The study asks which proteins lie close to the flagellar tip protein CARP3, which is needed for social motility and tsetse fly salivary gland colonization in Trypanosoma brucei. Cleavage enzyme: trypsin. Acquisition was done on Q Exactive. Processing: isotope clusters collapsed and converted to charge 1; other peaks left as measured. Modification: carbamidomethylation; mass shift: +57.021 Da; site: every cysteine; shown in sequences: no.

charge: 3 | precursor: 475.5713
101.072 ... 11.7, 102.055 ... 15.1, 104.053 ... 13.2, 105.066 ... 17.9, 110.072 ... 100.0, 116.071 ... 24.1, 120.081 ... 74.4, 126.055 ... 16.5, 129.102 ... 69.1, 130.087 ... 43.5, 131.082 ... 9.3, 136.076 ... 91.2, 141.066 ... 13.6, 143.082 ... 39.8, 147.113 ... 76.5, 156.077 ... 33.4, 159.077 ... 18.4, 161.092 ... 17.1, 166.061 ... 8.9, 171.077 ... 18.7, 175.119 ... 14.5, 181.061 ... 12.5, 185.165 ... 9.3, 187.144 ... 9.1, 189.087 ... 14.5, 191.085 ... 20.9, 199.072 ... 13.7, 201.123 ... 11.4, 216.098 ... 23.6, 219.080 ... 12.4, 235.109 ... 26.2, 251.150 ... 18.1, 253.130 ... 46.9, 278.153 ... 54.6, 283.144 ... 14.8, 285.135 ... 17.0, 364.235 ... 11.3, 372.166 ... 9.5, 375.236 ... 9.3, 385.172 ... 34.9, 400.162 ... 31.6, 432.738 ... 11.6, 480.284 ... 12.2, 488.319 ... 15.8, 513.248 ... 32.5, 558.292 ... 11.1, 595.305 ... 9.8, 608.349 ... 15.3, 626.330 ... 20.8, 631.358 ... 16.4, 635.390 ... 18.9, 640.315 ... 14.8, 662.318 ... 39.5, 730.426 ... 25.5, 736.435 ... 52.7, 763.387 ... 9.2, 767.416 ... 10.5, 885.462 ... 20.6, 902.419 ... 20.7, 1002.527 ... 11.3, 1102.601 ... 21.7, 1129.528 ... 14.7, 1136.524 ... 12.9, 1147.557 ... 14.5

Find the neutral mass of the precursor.
Mass (neutral) 1423.692 Da, computed as (m/z − 1.00728) × 3.

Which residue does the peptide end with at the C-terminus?
That is lysine (K).

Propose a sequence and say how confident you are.
DFHLIHPTADMK
Probability: 99%

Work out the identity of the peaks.
imm. M = 104.053, imm. H = 110.072, imm. F = 120.081, y1-H2O = 129.102, y1-NH3 = 130.087, y1 = 147.113, a2 = 235.109, y2 = 278.153, int HLI = 364.235, a3 = 372.166, int PTAD = 385.172, b3 = 400.162, b4 = 513.248, b5 = 626.330, y6 = 662.318, b6 = 763.387, b10 = 1147.557

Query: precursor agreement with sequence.
The calculated value is m/z 475.5712, and the resulting error is +0.2 ppm.

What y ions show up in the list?
y1, y2 and y6.